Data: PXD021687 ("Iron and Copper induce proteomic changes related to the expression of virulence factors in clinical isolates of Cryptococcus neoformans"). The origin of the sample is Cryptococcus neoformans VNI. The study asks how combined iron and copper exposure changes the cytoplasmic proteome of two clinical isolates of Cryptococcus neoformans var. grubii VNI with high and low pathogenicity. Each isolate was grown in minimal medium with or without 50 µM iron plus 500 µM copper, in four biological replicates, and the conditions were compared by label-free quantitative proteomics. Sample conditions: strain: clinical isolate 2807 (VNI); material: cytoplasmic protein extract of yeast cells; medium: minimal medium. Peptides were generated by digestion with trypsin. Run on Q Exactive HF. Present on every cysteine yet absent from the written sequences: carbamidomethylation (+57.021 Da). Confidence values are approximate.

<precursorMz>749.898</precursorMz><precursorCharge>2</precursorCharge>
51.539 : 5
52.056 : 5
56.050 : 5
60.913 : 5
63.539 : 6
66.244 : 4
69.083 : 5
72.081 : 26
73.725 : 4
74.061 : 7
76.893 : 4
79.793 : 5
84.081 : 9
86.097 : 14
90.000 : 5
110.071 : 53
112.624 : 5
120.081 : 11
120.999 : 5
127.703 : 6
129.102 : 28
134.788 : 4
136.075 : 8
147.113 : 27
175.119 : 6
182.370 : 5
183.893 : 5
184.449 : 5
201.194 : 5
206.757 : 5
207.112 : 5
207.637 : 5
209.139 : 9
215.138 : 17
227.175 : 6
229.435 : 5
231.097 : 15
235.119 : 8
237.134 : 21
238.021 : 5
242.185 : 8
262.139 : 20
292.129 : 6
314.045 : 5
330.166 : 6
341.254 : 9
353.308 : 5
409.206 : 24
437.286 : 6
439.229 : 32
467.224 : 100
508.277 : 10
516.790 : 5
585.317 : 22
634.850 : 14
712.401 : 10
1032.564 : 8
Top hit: TEVHPSGAIVVFDK
P(correct): 99%
Other possibilities: none
PTMs: none | Elemental formula: C68H107N17O21 | Theoretical neutral mass: 1497.7827 Da | Intensity explained: 70% | Bonds covered: 7 of 13 | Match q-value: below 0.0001 | Species: Cryptococcus neoformans
Labelled peaks:
m/z 72.08: imm(V)
m/z 74.06: a1
m/z 84.08: imm(K-NH3)
m/z 86.10: imm(L/I)
m/z 110.07: imm(H)
m/z 120.08: imm(F)
m/z 129.10: y1-H2O
m/z 147.11: y1
m/z 209.14: internal VH-CO
m/z 231.10: b2
m/z 235.12: internal HP
m/z 237.13: internal VH
m/z 262.14: y2
m/z 330.17: b3
m/z 409.21: y3
m/z 439.23: a4
m/z 467.22: b4
m/z 508.28: y4
m/z 516.79: y10++
m/z 585.32: y11++
m/z 634.85: y12++
m/z 1032.56: y10